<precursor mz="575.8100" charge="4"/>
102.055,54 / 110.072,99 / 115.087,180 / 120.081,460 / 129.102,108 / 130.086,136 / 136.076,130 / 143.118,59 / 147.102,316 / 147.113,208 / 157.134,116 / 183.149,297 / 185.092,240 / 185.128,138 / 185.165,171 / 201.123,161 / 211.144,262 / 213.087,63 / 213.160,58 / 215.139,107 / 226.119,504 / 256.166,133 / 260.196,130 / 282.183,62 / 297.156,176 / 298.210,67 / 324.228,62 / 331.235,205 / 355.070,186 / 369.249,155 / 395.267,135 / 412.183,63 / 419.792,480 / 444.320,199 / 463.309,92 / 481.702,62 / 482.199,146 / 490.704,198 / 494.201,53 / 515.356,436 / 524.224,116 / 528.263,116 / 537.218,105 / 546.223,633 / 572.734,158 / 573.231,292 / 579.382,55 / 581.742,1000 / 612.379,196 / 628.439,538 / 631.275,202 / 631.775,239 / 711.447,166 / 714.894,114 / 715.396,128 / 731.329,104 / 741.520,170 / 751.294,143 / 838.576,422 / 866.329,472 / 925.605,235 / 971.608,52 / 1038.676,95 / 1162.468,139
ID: DPSGHDQEPQAVLSPLIAIALK at M+1
Confidence in the match: very likely, 90%
Other candidates: none close
Formula: C102H167N27O33; Explained intensity: 76%; Bond coverage: 16 of 21; Protein: Phosphoglucomutase-like protein 5 (PGM5, Q15124); Observed mass: 2299.211 Da (M+1 peak)
Annotation: 102.055 is imm E; 110.072 is imm H; 129.102 is y1-H2O+; 130.086 is y1-NH3+; 147.113 is y1+; 157.134 is int IA-CO; 183.149 is int PL-CO; 185.092 is a2+; 185.128 is int IA; 185.165 is int VL-CO; 201.123 is int LS; 211.144 is int PL; 213.087 is b2+; 213.160 is int VL; 226.119 is int PQ; 256.166 is int AIA; 260.196 is y2+; 297.156 is int PQA; 324.228 is int PLI; 331.235 is y3+; 369.249 is int IAIA; 395.267 is int PLIA; 419.792 is y8++; 444.320 is y4+; 463.309 is y9++; 482.199 is b9++; 494.201 is b5+; 515.356 is y5+; 537.218 is b10-H2O++; 546.223 is b10++; 572.734 is b11-H2O++; 573.231 is b11-NH3++; 579.382 is int PLIAIA; 581.742 is b11++; 628.439 is y6+; 631.275 is b12++; 631.775 is b12++ isotope; 731.329 is b14++; 741.520 is y7+; 838.576 is y8+; 866.329 is b8+; 925.605 is y9+; 1162.468 is b11+

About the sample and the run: Origin (species): Homo sapiens. Conditions of this sample: material: prostate tissue, formalin-fixed paraffin-embedded; method: Super-SILAC spike-in standard, SAX fractionation, Q Exactive; extract: whole cell protein extract, FASP digest. The proteins had been digested by trypsin. Fragmentation = HCD.